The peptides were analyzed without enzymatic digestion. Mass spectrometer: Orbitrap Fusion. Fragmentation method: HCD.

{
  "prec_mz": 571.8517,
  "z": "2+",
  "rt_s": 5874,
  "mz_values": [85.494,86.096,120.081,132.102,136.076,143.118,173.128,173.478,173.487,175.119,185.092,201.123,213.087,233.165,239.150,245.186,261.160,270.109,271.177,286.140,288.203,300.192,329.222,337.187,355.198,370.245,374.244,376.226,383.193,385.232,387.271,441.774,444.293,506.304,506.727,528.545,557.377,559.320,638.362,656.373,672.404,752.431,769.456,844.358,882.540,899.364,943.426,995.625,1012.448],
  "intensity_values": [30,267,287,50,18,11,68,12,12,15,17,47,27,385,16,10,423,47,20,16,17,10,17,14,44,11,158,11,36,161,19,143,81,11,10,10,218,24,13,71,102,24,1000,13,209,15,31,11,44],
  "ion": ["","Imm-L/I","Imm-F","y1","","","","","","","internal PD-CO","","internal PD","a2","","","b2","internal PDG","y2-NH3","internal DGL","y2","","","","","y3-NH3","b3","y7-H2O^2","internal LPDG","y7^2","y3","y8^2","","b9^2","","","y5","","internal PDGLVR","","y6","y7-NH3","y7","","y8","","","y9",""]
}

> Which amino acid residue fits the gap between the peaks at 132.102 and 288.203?
Peak-to-peak difference 156.101; matches arginine (R), residue mass 156.101.

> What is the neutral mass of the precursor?
Multiplying (m/z − 1.00728) by 2 gives a neutral mass of 1141.689 Da.

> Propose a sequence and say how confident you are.
FLLPDGLVRL [99%]

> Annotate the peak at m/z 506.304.
The annotation at m/z 506.304 is b9^2, which stands for the first 9 residues (FLLPDGLVR), charge 2+.